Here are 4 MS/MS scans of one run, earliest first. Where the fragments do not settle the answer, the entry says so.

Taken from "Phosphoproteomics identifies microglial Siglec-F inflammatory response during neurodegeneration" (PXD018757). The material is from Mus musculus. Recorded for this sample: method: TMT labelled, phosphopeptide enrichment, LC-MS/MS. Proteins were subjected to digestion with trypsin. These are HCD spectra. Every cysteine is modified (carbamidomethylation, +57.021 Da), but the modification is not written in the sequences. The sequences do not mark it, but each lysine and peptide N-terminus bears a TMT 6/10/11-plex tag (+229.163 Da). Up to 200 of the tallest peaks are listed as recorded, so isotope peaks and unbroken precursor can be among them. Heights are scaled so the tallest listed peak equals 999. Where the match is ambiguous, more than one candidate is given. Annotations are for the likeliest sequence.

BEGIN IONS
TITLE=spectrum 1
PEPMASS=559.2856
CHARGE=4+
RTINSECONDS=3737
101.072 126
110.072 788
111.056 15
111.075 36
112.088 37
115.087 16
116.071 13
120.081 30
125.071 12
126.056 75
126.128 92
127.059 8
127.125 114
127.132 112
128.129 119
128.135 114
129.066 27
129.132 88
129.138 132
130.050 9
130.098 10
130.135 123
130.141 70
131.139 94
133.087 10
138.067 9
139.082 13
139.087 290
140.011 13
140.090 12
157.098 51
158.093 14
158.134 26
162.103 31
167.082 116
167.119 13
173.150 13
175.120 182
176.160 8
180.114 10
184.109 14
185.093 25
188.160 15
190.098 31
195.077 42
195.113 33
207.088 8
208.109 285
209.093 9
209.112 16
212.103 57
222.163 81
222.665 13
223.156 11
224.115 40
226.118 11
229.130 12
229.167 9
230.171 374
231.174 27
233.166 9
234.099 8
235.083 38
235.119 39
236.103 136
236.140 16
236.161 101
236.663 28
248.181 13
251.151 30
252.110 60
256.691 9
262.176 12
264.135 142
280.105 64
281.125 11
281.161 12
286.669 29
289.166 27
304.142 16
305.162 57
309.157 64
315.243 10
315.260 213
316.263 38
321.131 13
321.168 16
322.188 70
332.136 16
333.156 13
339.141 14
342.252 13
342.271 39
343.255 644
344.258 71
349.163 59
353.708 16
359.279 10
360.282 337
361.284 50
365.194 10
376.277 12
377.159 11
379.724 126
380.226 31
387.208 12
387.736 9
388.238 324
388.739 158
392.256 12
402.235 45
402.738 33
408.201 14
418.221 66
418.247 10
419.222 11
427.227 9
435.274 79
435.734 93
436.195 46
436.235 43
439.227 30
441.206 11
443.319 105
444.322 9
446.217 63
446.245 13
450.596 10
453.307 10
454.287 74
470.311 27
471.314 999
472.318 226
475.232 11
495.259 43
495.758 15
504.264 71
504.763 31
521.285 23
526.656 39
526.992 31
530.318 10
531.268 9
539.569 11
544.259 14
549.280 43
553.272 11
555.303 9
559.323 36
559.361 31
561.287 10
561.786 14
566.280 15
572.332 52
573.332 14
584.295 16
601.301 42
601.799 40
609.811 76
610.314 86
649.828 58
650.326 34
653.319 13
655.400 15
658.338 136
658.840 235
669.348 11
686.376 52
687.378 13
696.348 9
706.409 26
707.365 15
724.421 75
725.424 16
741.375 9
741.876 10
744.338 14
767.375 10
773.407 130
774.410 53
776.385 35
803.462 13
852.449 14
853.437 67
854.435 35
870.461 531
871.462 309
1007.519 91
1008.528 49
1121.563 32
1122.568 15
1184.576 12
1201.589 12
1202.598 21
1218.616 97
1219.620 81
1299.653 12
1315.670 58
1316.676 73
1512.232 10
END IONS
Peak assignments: 175.120 = y1 | 322.188 = y2 | 435.274 = y3 | 572.332 = y4 | 286.669 = y4++ | 686.376 = y5 | 773.407 = y6 | 387.208 = y6++ | 870.461 = y7 | 435.734 = y7++ | 1007.519 = y8 | 504.264 = y8++ | 1121.563 = y9 | 561.287 = y9++ | 1218.616 = y10 | 609.811 = y10++ | 1315.670 = y11 | 658.338 = y11++ | 439.227 = y11+++ | 343.255 = b1 | 471.314 = b2 | 655.400 = b4 | 158.093 = y1-NH3 | 305.162 = y2-NH3 | 418.247 = y3-NH3 | 555.303 = y4-NH3 | 669.348 = y5-NH3 | 852.449 = y7-H2O | 853.437 = y7-NH3 | 495.259 = y8-H2O++ | 1201.589 = y10-NH3 | 601.301 = y10-NH3++ | 649.828 = y11-NH3++ | 741.375 = y13-H3PO4++ | 453.307 = b2-H2O | 454.287 = b2-NH3 | 724.421 = b5-H3PO4 | 315.260 = a1 | 443.319 = a2 | 157.098 = PS-CO internal | 167.082 = PS-H2O internal | 167.119 = PP-CO internal | 184.109 = PN-CO internal | 185.093 = PS internal | 195.113 = PP internal | 212.103 = PN internal | 223.156 = HL-CO internal | 224.115 = NH-CO internal | 226.118 = QP internal | 235.119 = HP internal | 251.151 = HL internal | 252.110 = NH internal | 309.157 = PPN internal | 321.131 = SNH-H2O internal | 339.141 = SNH internal | 349.163 = PNH internal | 365.194 = NHL internal | 436.195 = NHPS internal | 446.217 = PPNH internal | 549.280 = PSNHL internal | 696.348 = PSNHLF internal | 101.072 = Q immonium | 110.072 = H immonium | 112.088 = R-NH3 immonium | 120.081 = F immonium | 230.171 = intact tag | 126.128 = reporter | 127.125 = reporter | 127.132 = reporter | 128.129 = reporter | 128.135 = reporter | 129.132 = reporter | 129.138 = reporter | 130.135 = reporter | 130.141 = reporter | 131.139 = reporter | 111.075 = H immonium iso1 | 231.174 = intact tag iso1 | 316.263 = a1 iso1 | 344.258 = b1 iso1 | 436.235 = y7++ iso1 | 444.322 = a2 iso1 | 472.318 = b2 iso1 | 495.758 = y8-H2O++ iso1 | 504.763 = y8++ iso1 | 573.332 = y4 iso1 | 601.799 = y10-NH3++ iso1 | 610.314 = y10++ iso1 | 650.326 = y11-NH3++ iso1 | 687.378 = y5 iso1 | 725.424 = b5-H3PO4 iso1 | 741.876 = y13-H3PO4++ iso1 | 774.410 = y6 iso1 | 854.435 = y7-NH3 iso1 | 871.462 = y7 iso1 | 1008.528 = y8 iso1 | 1122.568 = y9 iso1 | 1219.620 = y10 iso1 | 1316.676 = y11 iso1
Putative IDs: {"IQPSS(ph)PPPNHPSNHLFR": 0.98}
PTMs: phosphorylation on S5
Bonds covered: 14 of 16
Protein's organism: Mus musculus
Neutral mass: 2233.113 Da

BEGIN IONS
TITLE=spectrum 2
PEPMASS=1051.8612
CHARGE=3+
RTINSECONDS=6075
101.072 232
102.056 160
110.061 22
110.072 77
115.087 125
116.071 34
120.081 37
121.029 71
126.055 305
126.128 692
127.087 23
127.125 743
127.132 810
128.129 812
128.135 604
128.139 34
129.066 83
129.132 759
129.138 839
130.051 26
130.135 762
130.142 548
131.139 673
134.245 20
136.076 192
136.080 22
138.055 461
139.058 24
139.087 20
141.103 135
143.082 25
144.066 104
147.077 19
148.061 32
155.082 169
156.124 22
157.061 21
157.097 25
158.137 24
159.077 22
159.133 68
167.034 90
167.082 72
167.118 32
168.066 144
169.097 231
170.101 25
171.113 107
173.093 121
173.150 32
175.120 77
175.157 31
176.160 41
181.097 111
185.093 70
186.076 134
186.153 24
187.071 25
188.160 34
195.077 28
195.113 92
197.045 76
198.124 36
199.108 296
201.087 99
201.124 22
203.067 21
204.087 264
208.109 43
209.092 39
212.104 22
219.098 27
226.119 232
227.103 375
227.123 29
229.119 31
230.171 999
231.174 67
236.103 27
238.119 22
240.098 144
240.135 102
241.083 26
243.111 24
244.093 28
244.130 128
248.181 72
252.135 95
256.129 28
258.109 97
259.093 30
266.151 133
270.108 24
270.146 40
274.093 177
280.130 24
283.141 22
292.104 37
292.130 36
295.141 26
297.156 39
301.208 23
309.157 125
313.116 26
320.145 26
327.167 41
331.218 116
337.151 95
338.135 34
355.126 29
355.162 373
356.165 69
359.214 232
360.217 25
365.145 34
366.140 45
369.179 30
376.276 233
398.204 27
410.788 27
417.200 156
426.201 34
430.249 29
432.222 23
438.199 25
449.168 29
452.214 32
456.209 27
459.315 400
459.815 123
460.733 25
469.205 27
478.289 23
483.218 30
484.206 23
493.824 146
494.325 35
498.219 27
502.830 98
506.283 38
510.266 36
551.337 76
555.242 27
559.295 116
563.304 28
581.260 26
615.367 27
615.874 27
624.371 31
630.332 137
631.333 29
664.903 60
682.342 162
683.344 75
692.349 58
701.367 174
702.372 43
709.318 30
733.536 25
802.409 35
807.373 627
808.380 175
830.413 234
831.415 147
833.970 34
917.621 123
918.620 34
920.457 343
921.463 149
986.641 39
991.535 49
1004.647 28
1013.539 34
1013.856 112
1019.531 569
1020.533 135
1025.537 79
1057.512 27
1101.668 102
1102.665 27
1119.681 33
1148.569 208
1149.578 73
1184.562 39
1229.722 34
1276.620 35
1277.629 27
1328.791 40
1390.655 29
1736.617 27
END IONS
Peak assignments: 376.276 = y1 | 733.536 = y2 | 410.788 = y3++ | 917.621 = y4 | 459.315 = y4++ | 359.214 = b1 | 506.283 = b2 | 563.304 = b3 | 692.349 = b4 | 807.373 = b5 | 920.457 = b6 | 1019.531 = b7 | 1148.569 = b8 | 1276.620 = b9 | 986.641 = y5-H3PO4 | 493.824 = y5-H3PO4++ | 1101.668 = y6-H3PO4 | 551.337 = y6-H3PO4++ | 1229.722 = y7-H3PO4 | 615.367 = y7-H3PO4++ | 1328.791 = y8-H3PO4 | 664.903 = y8-H3PO4++ | 331.218 = a1 | 478.289 = a2 | 991.535 = a7 | 338.135 = SSY internal | 449.168 = FGED internal | 101.072 = Q immonium | 102.056 = E immonium | 120.081 = F immonium | 136.076 = Y immonium | 230.171 = intact tag | 126.128 = reporter | 127.125 = reporter | 127.132 = reporter | 128.129 = reporter | 128.135 = reporter | 128.139 = reporter | 129.132 = reporter | 129.138 = reporter | 130.135 = reporter | 130.142 = reporter | 131.139 = reporter | 231.174 = intact tag iso1 | 360.217 = b1 iso1 | 459.815 = y4++ iso1 | 494.325 = y5-H3PO4++ iso1 | 615.874 = y7-H3PO4++ iso1 | 808.380 = b5 iso1 | 918.620 = y4 iso1 | 921.463 = b6 iso1 | 1020.533 = b7 iso1 | 1102.665 = y6-H3PO4 iso1 | 1149.578 = b8 iso1 | 1277.629 = b9 iso1
Putative IDs: {"EFGEDLVEQNSSYVQDS(ph)PSKK": 0.99}
PTMs: phosphorylation on S17
Bonds covered: 13 of 20
Protein's organism: Mus musculus
Neutral mass: 3152.562 Da

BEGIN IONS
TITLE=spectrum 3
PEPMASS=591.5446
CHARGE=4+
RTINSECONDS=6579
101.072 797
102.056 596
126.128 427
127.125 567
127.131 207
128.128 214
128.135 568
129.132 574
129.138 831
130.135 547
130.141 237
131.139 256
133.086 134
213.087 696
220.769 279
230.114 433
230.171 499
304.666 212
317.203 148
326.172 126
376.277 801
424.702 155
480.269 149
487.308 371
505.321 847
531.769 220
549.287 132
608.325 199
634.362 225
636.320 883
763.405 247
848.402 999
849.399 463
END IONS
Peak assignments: 376.277 = y1 | 505.321 = y2 | 634.362 = y3 | 763.405 = y4 | 317.203 = b1 | 480.269 = b2 | 487.308 = y2-H2O | 549.287 = b3-H2O | 636.320 = b4-H3PO4 | 848.402 = b6-H3PO4 | 213.087 = PD internal | 230.114 = TQ internal | 326.172 = PDI internal | 101.072 = Q immonium | 102.056 = E immonium | 230.171 = intact tag | 126.128 = reporter | 127.125 = reporter | 127.131 = reporter | 128.128 = reporter | 128.135 = reporter | 129.132 = reporter | 129.138 = reporter | 130.135 = reporter | 130.141 = reporter | 131.139 = reporter | 849.399 = b6-H3PO4 iso1
Putative IDs: {"SYSS(ph)PDITQALQEEEK": 0.50, "SYS(ph)SPDITQALQEEEK": 0.50}
Protein's organism: Mus musculus
Neutral mass: 2362.149 Da

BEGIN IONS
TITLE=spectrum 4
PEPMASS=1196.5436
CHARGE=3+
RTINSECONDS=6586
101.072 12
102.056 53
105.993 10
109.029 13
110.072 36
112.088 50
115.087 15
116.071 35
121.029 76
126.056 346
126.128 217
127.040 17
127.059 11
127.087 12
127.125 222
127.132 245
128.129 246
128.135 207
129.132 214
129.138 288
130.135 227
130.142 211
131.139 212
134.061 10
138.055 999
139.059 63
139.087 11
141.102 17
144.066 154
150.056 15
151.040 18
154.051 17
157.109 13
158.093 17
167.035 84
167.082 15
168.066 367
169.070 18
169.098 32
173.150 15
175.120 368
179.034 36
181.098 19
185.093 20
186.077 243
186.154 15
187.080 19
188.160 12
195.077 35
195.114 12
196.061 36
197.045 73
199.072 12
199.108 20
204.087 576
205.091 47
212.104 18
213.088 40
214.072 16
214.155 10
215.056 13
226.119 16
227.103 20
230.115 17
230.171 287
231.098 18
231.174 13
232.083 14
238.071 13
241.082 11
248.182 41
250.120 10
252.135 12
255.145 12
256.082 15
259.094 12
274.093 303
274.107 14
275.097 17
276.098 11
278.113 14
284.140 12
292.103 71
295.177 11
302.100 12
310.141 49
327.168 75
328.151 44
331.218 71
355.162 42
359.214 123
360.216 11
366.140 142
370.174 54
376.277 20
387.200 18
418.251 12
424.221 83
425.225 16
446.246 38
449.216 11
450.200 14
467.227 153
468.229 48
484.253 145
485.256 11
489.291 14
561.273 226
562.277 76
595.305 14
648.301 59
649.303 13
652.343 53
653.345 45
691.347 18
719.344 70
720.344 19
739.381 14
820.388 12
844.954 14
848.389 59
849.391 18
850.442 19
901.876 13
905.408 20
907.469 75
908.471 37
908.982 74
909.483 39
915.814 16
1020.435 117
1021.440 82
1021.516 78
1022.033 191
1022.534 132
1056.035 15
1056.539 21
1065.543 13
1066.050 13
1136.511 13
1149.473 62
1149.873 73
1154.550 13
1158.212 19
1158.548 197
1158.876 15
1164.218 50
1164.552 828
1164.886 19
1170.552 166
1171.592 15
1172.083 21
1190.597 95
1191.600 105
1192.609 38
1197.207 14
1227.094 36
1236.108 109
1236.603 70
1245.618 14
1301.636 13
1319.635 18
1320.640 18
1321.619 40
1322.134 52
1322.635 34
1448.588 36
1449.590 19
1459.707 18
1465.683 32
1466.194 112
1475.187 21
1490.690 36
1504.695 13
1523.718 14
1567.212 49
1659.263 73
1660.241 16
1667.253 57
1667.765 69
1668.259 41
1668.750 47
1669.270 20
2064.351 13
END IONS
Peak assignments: 175.120 = y1 | 387.200 = y3 | 484.253 = y4 | 652.343 = y6 | 850.442 = y8 | 907.469 = y9 | 1190.597 = y11 | 1319.635 = y12 | 359.214 = b1 | 446.246 = b2 | 561.273 = b3 | 648.301 = b4 | 719.344 = b5 | 848.389 = b6 | 905.408 = b7 | 1020.435 = b8 | 1149.473 = b9 | 157.109 = y1-H2O | 158.093 = y1-NH3 | 370.174 = y3-NH3 | 467.227 = y4-NH3 | 1301.636 = y12-H2O | 1056.035 = y19-H3PO4++ | 1448.588 = b12-H3PO4 | 331.218 = a1 | 418.251 = a2 | 691.347 = a5 | 820.388 = a6 | 274.107 = DSA internal | 302.100 = EGD internal | 310.141 = PPD internal | 355.162 = PEQ internal | 101.072 = Q immonium | 102.056 = E immonium | 112.088 = R-NH3 immonium | 230.171 = intact tag | 126.128 = reporter | 127.125 = reporter | 127.132 = reporter | 128.129 = reporter | 128.135 = reporter | 129.132 = reporter | 129.138 = reporter | 130.135 = reporter | 130.142 = reporter | 131.139 = reporter | 231.174 = intact tag iso1 | 360.216 = b1 iso1 | 468.229 = y4-NH3 iso1 | 485.256 = y4 iso1 | 562.277 = b3 iso1 | 649.303 = b4 iso1 | 653.345 = y6 iso1 | 720.344 = b5 iso1 | 849.391 = b6 iso1 | 908.471 = y9 iso1 | 1021.440 = b8 iso1 | 1056.539 = y19-H3PO4++ iso1 | 1191.600 = y11 iso1 | 1192.609 = y11 iso2 | 1320.640 = y12 iso1 | 1449.590 = b12-H3PO4 iso1
Putative IDs: {"ESDSAEGDETES(ph)PEQLVREPWGPTPAPPDR": 0.95, "ESDSAEGDET(ph)ESPEQLVREPWGPTPAPPDR": 0.05}
PTMs: phosphorylation on S12
Bonds covered: 17 of 29
Neutral mass: 3586.609 Da